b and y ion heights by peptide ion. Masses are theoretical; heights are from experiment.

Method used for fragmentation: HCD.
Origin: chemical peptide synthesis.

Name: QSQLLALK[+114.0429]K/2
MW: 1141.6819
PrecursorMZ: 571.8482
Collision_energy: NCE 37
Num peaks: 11
147.113 15 y1
216.098 26 b2
344.156 18 b3
389.251 100 y2
457.241 4 b4
502.335 48 y3
573.372 81 y4
686.456 55 y5
799.540 23 y6
927.599 6 y7
1014.631 6 y8

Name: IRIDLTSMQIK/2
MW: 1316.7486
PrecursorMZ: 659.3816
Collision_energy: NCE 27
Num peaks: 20
147.113 47 y1
260.197 36 y2
270.192 6 b2
388.255 11 y3
465.758 4 b8 2+
498.303 33 b4
519.296 4 y4
529.787 25 b9 2+
586.329 6 b10 2+
606.328 6 y5
611.388 9 b5
707.376 9 y6
712.435 17 b6
799.467 29 b7
820.460 23 y7
930.508 39 b8
935.487 5 y8
1048.571 15 y9
1058.566 100 b9
1171.650 46 b10

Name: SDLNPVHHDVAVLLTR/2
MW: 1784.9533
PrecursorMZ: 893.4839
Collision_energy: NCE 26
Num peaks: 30
175.119 6 y1
203.066 3 b2
316.150 7 b3
389.251 5 y3
430.193 11 b4
502.335 8 y4
512.301 3 y9 2+
527.246 7 b5
580.830 27 y10 2+
593.286 3 b11 2+
601.403 4 y5
626.314 10 b6
642.820 3 b12 2+
672.440 6 y6
678.891 100 y12 2+
699.362 5 b13 2+
735.912 17 y13 2+
763.373 23 b7
771.509 14 y7
792.454 70 y14 2+
849.968 3 y15 2+
886.536 22 y8
900.432 9 b8
1015.459 7 b9
1023.595 51 y9
1114.528 3 b10
1160.653 43 y10
1259.722 6 y11
1284.633 4 b12
1356.775 18 y12

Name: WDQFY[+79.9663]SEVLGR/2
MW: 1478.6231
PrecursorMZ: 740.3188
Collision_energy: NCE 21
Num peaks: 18
175.119 14 y1
232.140 55 y2
302.114 25 b2
345.224 48 y3
430.172 41 b3
444.293 13 y4
577.241 16 b4
589.766 100 y9 2+
647.279 5 y10 2+
660.367 41 y6
820.270 21 b5
903.397 42 y7
1036.345 5 b7
1050.466 74 y8
1135.413 16 b8
1178.524 13 y9
1248.497 13 b9
1293.551 20 y10

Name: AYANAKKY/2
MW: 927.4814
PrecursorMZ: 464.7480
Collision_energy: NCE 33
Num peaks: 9
182.081 20 y1
235.108 67 b2
306.145 20 b3
310.176 33 y2
347.698 23 y6 2+
429.229 42 y7 2+
438.271 25 y3
623.351 27 y5
694.388 100 y6

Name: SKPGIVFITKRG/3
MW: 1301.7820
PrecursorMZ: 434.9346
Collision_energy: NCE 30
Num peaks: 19
216.134 18 b2
231.145 1 y4 2+
232.140 2 y2
287.687 2 y5 2+
360.235 5 y3
361.221 8 y6 2+
410.756 5 y7 2+
461.283 26 y4
467.298 5 y8 2+
483.293 3 b5
495.808 14 y9 2+
544.335 100 y10 2+
574.367 23 y5
582.361 4 b6
721.436 47 y6
729.429 2 b7
820.504 26 y7
933.588 3 y8
990.609 9 y9

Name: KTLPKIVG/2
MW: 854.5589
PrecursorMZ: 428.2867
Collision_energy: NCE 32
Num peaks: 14
175.108 73 y2
230.150 10 b2
284.694 5 b5 2+
288.192 7 y3
341.237 7 b6 2+
343.234 22 b3
390.771 5 b7 2+
416.287 10 y4
440.287 15 b4
513.340 100 y5
568.382 56 b5
626.424 24 y6
681.466 27 b6
727.471 15 y7

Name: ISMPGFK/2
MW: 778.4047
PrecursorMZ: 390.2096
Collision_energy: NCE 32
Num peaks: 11
147.113 32 y1
201.123 9 b2
294.181 18 y2
332.164 4 b3
351.203 14 y3
429.217 17 b4
448.255 100 y4
486.238 89 b5
579.296 13 y5
633.307 9 b6
666.328 33 y6